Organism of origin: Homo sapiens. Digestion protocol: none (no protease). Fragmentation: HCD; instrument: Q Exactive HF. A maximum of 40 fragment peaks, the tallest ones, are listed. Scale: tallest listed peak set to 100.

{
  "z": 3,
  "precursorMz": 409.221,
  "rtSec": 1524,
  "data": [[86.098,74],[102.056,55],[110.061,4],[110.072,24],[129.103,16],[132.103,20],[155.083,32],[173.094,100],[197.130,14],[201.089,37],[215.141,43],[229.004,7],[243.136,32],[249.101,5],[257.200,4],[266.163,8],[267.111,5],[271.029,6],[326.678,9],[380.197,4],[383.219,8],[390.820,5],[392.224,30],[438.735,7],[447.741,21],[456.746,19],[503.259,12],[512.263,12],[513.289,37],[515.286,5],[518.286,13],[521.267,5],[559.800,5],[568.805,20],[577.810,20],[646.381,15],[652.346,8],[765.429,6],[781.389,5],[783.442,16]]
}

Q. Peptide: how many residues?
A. Residue count: 10.

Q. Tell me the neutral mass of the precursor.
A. In daltons, 1224.641, from (m/z − 1.00728) × 3.

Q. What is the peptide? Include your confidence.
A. AEIEHKKEEL - 0.99

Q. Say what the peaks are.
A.
- 86.098: immonium L/I
- 102.056: immonium E
- 110.072: immonium H
- 132.103: y1
- 173.094: a2
- 201.089: b2
- 243.136: y2-H2O
- 249.101: int. EH-H2O
- 257.200: int. KK
- 266.163: int. HK
- 267.111: int. EH
- 380.197: int. IEH
- 383.219: y6-H2O^2+
- 392.224: y6^2+
- 447.741: y7-H2O^2+
- 456.746: y7^2+
- 513.289: y8^2+
- 515.286: int. KKEE
- 518.286: y4
- 568.805: y9-H2O^2+
- 577.810: y9^2+
- 646.381: y5
- 765.429: y6-H2O
- 783.442: y6

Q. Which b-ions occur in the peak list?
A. b2.

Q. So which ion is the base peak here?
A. The peak at m/z 173.094 is assigned to a2, which represents the first 2 residues (AE), charge 1+, minus CO.